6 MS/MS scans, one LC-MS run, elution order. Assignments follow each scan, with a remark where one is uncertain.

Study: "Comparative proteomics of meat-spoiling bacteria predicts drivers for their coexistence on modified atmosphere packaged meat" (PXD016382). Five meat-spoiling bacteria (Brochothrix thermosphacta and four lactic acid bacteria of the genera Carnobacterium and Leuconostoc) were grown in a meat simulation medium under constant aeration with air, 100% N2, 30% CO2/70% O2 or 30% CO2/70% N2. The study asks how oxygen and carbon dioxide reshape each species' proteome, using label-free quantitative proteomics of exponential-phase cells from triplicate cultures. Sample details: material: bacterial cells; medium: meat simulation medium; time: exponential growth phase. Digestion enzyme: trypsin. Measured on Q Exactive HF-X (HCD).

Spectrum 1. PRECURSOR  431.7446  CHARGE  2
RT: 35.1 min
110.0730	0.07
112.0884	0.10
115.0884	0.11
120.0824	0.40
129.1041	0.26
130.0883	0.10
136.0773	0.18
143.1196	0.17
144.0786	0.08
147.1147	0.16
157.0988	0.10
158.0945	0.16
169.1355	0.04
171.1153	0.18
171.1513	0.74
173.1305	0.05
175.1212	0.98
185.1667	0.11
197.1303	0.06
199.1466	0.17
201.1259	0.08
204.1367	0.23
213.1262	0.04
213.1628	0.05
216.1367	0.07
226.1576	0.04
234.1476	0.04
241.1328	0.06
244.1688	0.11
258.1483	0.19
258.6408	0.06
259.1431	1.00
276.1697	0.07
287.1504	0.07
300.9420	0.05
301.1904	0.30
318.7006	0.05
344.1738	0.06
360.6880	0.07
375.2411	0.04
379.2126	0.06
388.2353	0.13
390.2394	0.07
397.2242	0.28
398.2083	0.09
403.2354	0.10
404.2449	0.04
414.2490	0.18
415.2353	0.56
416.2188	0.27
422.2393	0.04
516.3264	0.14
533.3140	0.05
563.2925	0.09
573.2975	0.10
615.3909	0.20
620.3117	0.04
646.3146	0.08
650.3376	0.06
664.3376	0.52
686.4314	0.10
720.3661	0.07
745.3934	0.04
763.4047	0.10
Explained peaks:
147.1147  y1 +K
244.1688  y2 +P
301.1904  y3 +G
416.2188  y4 +N[+0.9840]
563.2925  y5 +F
664.3376  y6 +T
763.4047  y7 +V
199.1466  b2 +VV
129.1041  y1-H2O
130.0883  y1-NH3
226.1576  y2-H2O
398.2083  y4-H2O
745.3934  y7-H2O
171.1513  a2
120.0824  imm. F
Interpretation: VVTFN[+0.9840]GPK
Reliability: good, 90%
Precursor error: +17.4 ppm

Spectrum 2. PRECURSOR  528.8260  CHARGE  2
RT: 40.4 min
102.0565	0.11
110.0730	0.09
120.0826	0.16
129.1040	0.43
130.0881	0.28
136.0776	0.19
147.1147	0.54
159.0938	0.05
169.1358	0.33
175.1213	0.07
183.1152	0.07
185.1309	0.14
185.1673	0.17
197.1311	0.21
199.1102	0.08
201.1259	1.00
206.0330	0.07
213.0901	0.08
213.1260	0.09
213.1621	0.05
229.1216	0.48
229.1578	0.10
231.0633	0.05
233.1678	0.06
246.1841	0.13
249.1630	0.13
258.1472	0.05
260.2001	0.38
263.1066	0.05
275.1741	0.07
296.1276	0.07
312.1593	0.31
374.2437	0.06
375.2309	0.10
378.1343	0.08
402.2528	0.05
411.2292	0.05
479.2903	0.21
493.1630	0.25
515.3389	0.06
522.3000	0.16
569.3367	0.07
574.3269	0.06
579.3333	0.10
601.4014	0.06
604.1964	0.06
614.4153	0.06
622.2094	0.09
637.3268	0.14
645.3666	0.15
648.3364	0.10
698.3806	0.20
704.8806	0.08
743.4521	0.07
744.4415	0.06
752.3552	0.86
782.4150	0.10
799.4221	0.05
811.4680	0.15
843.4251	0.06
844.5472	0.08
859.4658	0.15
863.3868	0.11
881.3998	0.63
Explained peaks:
147.1147  y1 +K
246.1841  y2 +V
601.4014  y5 +IEI
213.1260  b2 +[+26.0157]-VS
569.3367  b5 +DKI
698.3806  b6 +E
811.4680  b7 +I
129.1040  y1-H2O
130.0881  y1-NH3
229.1578  y2-NH3
185.1309  a2
102.0565  imm. E
Interpretation: [+26.0157]-VSDKIEIVK
Reliability: tentative, 50%
Runners-up: anything else (tentative, 50%)

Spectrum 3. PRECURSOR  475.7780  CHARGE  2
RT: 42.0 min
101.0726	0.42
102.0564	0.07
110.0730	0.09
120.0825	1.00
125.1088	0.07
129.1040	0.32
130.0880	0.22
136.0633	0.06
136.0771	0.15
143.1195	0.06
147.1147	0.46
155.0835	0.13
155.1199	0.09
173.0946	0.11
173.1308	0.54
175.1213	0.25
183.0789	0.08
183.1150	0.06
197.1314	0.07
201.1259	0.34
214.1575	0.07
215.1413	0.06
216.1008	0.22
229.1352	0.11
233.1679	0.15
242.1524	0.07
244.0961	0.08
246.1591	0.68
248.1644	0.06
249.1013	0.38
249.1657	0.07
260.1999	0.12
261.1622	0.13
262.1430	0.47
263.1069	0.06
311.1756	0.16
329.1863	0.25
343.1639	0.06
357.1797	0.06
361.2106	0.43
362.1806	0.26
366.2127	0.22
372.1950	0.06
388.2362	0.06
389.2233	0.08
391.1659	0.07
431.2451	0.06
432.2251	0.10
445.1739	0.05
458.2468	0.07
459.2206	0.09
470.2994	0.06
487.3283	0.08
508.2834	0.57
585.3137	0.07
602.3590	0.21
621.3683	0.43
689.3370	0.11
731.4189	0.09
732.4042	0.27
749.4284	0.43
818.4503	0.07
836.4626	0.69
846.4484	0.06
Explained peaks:
147.1147  y1 +K
262.1430  y2 +D
361.2106  y3 +V
508.2834  y4 +F
621.3683  y5 +I
749.4284  y6 +Q
836.4626  y7 +S
201.1259  b2 +LS
329.1863  b3 +Q
129.1040  y1-H2O
130.0880  y1-NH3
731.4189  y6-H2O
732.4042  y6-NH3
366.2127  y6-H2O++
818.4503  y7-H2O
183.1150  b2-H2O
311.1756  b3-H2O
173.1308  a2
214.1575  internal-QI-CO
216.1008  internal-SQ
233.1679  internal-IF-CO
242.1524  internal-QI
261.1622  internal-IF
389.2233  internal-QIF
101.0726  imm. Q
120.0825  imm. F
Interpretation: LSQIFVDK as its M+1 isotope
Reliability: firm, 99%
Protein: Galactokinase (galK, A0ABS7V2A1)
Location: 8-15
Species: Leuconostoc gelidum

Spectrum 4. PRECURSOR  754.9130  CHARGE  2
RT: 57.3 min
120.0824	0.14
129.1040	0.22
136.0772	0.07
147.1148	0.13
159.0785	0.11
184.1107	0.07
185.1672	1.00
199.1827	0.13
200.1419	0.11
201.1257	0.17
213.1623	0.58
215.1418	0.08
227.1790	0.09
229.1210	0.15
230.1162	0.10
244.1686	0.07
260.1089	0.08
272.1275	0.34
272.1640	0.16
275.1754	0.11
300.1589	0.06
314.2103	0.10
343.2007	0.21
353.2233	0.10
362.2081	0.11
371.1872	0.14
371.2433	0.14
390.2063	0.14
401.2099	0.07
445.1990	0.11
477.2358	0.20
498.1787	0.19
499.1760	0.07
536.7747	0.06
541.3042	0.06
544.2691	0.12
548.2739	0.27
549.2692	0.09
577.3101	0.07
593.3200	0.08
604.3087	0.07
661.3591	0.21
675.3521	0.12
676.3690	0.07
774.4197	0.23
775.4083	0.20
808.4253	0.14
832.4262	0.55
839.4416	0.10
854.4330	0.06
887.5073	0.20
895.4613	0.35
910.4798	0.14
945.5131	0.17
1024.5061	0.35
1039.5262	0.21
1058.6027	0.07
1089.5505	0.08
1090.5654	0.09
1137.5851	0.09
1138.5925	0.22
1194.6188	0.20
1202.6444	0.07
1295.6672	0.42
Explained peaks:
147.1148  y1 +K
362.2081  y3 +NT
477.2358  y4 +D
548.2739  y5 +A
661.3591  y6 +L
808.4253  y7 +F
895.4613  y8 +S
1024.5061  y9 +E
1137.5851  y10 +L
1194.6188  y11 +G
1295.6672  y12 +T
213.1623  b2 +VI
314.2103  b3 +T
129.1040  y1-H2O
353.2233  b4-H2O
185.1672  a2
159.0785  internal-TG
215.1418  internal-IT
272.1640  internal-ITG
300.1589  internal-GLE
401.2099  internal-TGLE
120.0824  imm. F
1138.5925  y10 isotope
Interpretation: VITGLESFLADNTK as its M+1 isotope
Reliability: firm, 99%
Protein: Hydrolase (KII88_04480, A0AB35FYV2)
Location: 163-176
Species: Leuconostoc gelidum

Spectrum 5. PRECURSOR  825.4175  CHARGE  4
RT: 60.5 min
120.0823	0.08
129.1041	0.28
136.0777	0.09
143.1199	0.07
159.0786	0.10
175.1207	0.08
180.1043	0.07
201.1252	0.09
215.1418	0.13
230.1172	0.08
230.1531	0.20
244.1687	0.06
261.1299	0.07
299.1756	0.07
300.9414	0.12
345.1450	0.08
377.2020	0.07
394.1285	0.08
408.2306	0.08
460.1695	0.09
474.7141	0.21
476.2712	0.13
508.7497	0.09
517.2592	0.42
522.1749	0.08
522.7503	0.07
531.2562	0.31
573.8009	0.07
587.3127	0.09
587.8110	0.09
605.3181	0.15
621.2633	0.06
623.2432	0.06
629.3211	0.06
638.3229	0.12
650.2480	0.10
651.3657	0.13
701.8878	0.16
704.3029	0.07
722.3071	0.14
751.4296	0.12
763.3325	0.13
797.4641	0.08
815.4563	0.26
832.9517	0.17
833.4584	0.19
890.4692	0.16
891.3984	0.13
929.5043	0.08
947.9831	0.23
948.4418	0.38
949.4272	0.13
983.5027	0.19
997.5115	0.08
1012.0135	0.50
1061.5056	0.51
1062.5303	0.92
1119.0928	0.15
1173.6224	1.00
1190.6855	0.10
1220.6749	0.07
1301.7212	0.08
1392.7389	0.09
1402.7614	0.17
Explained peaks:
175.1207  y1 +R
377.2020  y3 +MA
476.2712  y4 +V
605.3181  y5 +E
815.4563  y7 +PL
408.2306  y7++
929.5043  y8 +N
1173.6224  y10 +PF
587.3127  y10++
1301.7212  y11 +K
651.3657  y11++
1402.7614  y12 +T
701.8878  y12++
751.4296  y13++ +V
832.9517  y14++ +Y
890.4692  y15++ +D
947.9831  y16++ +D
983.5027  y17++ +A
1012.0135  y18++ +G
1062.5303  y19++ +T
1119.0928  y20++ +I
650.2480  b6
763.3325  b7 +I
891.3984  b8 +Q
474.7141  b9++ +G
1061.5056  b10 +L
531.2562  b10++
638.3229  b12++ +IT
948.4418  b18++
997.5115  b10-CH4SO
629.3211  b12-H2O++
159.0786  internal-TG
201.1252  internal-VT
215.1418  internal-IT
230.1172  internal-TGA
230.1531  internal-TK
299.1756  internal-IQG
345.1450  internal-TGAD
394.1285  internal-DDY
120.0823  imm. F
136.0777  imm. Y
587.8110  y10++ isotope
833.4584  y14++ isotope
Interpretation: SGDM[+15.9949]DKIQGLITGADDYVTKPFNPLEVMAR as its M+1 isotope
Reliability: firm, 99%

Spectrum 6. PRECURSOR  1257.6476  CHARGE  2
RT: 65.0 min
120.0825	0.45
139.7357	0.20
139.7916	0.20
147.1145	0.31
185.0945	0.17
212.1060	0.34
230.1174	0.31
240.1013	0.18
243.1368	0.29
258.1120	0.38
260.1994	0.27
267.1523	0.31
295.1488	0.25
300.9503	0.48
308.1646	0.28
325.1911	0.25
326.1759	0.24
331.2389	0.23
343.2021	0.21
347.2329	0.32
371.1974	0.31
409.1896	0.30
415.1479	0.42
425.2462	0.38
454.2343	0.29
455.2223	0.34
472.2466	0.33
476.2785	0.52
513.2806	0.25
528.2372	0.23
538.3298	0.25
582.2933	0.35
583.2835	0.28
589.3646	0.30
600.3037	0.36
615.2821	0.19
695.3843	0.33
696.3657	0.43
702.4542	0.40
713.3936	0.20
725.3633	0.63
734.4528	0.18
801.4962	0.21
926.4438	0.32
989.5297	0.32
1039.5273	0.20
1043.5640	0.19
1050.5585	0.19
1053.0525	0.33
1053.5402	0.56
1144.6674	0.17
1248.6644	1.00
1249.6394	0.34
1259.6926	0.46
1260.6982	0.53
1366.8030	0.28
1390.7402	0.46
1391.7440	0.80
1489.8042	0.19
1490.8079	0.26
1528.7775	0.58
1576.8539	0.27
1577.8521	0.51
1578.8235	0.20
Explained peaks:
147.1145  y1 +K
260.1994  y2 +L
347.2329  y3 +S
476.2785  y4 +E
589.3646  y5 +I
702.4542  y6 +L
1259.6926  y11
1390.7402  y12 +M
1489.8042  y13 +V
1576.8539  y14 +S
295.1488  b2 +FF
409.1896  b3 +N
267.1523  a2
415.1479  internal-PSDD
528.2372  internal-PSDDL
120.0825  imm. F
1260.6982  y11 isotope
1391.7440  y12 isotope
1490.8079  y13 isotope
1577.8521  y14 isotope
Interpretation: FFNPSDDLSVMSQENVLIESLK as its M+2 isotope
Reliability: good, 90%